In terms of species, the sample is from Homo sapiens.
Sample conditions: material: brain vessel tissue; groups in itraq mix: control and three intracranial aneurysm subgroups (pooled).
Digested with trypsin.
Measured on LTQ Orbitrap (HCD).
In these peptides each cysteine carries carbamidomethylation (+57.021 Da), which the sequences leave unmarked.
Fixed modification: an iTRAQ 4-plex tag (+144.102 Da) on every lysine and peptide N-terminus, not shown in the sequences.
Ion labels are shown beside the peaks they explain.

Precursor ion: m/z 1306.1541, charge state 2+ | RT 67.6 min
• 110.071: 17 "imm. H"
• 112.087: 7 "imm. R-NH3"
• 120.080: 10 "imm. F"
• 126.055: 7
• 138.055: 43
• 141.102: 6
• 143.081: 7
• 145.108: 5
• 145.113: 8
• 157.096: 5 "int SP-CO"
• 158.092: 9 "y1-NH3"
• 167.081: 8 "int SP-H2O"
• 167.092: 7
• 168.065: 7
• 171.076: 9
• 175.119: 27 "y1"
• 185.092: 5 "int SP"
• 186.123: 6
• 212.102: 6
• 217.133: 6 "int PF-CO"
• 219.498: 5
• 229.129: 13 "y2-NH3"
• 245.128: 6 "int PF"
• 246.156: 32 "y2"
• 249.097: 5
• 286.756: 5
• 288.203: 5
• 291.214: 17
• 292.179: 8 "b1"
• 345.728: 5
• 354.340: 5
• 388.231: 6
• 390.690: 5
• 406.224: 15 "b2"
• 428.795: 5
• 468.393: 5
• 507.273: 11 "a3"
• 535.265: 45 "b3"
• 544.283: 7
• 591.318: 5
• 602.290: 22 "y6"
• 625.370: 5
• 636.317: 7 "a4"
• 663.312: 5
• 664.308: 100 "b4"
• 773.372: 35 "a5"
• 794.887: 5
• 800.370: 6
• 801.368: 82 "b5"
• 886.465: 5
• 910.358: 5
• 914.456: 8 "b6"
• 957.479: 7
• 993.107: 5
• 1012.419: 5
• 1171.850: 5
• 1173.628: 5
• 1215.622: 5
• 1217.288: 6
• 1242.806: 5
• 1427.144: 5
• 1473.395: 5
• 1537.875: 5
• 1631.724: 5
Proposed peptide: FNEEHIPDSPFVVPVASPSGDAR - fairly high
Formula: C114[13C]3H175N30[15N]O37 | Precursor error: +3.8 ppm | Bonds covered: 9 of 22 | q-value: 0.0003 | Protein: Filamin-A (FLNA, P21333) | Order not shown by the fragments: P7-S17, P18-D21